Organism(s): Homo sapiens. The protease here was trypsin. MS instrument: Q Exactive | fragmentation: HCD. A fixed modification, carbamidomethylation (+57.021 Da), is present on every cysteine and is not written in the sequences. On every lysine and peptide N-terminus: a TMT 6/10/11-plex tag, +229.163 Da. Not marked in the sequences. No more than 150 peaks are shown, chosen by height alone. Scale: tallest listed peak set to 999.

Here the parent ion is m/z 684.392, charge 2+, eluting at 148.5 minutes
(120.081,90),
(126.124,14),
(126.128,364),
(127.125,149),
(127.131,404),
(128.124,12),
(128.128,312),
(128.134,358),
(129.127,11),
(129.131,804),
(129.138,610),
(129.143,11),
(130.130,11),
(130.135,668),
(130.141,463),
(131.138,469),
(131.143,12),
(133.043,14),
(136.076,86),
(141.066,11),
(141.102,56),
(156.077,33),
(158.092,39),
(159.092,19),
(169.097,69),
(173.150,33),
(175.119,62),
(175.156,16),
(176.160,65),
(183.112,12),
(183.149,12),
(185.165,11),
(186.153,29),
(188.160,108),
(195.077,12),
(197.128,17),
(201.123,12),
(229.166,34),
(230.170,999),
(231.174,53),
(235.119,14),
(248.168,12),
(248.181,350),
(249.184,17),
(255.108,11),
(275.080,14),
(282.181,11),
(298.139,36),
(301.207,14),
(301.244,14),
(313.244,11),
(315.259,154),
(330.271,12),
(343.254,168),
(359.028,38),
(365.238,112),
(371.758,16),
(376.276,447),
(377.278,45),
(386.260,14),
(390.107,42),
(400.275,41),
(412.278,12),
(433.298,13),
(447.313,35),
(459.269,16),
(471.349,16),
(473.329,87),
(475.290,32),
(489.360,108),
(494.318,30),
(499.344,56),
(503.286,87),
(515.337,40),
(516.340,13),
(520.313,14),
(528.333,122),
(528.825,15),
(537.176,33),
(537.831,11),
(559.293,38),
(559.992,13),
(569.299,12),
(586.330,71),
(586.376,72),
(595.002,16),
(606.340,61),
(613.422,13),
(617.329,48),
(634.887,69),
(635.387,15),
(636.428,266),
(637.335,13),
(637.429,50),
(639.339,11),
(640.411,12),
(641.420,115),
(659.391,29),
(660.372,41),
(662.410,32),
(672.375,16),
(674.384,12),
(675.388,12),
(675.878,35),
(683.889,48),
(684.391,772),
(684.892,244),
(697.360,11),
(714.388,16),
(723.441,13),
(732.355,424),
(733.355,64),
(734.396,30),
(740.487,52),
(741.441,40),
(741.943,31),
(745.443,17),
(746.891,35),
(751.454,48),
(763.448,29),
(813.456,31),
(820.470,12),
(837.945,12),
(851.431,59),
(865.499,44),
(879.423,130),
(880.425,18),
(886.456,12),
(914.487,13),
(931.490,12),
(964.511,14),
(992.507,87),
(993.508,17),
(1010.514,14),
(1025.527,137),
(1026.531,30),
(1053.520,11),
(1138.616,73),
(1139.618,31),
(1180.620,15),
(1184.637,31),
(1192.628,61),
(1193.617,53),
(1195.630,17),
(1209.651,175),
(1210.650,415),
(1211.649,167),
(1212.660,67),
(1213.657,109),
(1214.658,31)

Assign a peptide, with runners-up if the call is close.
LCNDFLK, probability 0.99

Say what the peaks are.
* 376.276 = y1 +K
* 489.360 = y2 +L
* 636.428 = y3 +F
* 751.454 = y4 +D
* 865.499 = y5 +N
* 1025.527 = y6 +C
* 343.254 = b1 +L
* 503.286 = b2 +C
* 617.329 = b3 +N
* 732.355 = b4 +D
* 879.423 = b5 +F
* 992.507 = b6 +L
* 471.349 = y2-18
* 315.259 = a1
* 475.290 = a2
* 851.431 = a5
* 964.511 = a6
* 675.878 = precursor-17^2
* 684.391 = precursor^2
* 390.107 = internal CND
* 537.176 = internal CNDF
* 120.081 = imm. F
* 133.043 = imm. C(cam)
* 230.170 = whole tag
* 126.124 = tag reporter
* 126.128 = tag reporter
* 127.125 = tag reporter
* 127.131 = tag reporter
* 128.124 = tag reporter
* 128.128 = tag reporter
* 128.134 = tag reporter
* 129.127 = tag reporter
* 129.131 = tag reporter
* 129.138 = tag reporter
* 129.143 = tag reporter
* 130.130 = tag reporter
* 130.135 = tag reporter
* 130.141 = tag reporter
* 131.138 = tag reporter
* 131.143 = tag reporter
* 231.174 = whole tag iso1
* 377.278 = y1 iso1
* 637.429 = y3 iso1
* 684.892 = precursor^2 iso1
* 733.355 = b4 iso1
* 880.425 = b5 iso1
* 993.508 = b6 iso1
* 1026.531 = y6 iso1

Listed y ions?
y1, y2, y3, y4, y5 and y6.

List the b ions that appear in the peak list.
b1, b2, b3, b4, b5 and b6.

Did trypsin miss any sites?
No, none.

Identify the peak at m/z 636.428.
At m/z 636.428 the ion is y3, which denotes the last 3 residues (FLK), charge 1+.